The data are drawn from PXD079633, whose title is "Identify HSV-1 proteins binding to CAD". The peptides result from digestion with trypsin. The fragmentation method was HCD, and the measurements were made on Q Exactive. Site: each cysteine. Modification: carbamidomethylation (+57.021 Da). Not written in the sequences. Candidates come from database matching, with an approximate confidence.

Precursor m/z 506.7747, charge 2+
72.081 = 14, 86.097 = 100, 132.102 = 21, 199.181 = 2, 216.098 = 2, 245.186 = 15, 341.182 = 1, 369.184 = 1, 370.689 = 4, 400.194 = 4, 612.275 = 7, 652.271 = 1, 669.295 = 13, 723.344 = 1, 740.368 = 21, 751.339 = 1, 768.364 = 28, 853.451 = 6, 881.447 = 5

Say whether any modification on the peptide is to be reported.
The answer is no.

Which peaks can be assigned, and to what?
{"132.102": "y1", "245.186": "y2", "400.194": "b3", "612.275": "b5", "669.295": "b6", "768.364": "b7", "881.447": "b8", "652.271": "b6-NH3", "751.339": "b7-NH3", "216.098": "a2", "740.368": "a7", "853.451": "a8", "72.081": "Imm-V", "86.097": "Imm-L/I"}

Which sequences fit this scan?
NERPDGVLL, almost certain, 99%

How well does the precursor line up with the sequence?
The error is -0.1 ppm relative to the theoretical m/z of 506.7747.

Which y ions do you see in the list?
y1 and y2.

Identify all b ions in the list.
b3, b5, b6, b7 and b8.

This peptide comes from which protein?
Multifunctional protein CAD (CAD, P27708), residues 466 to 474.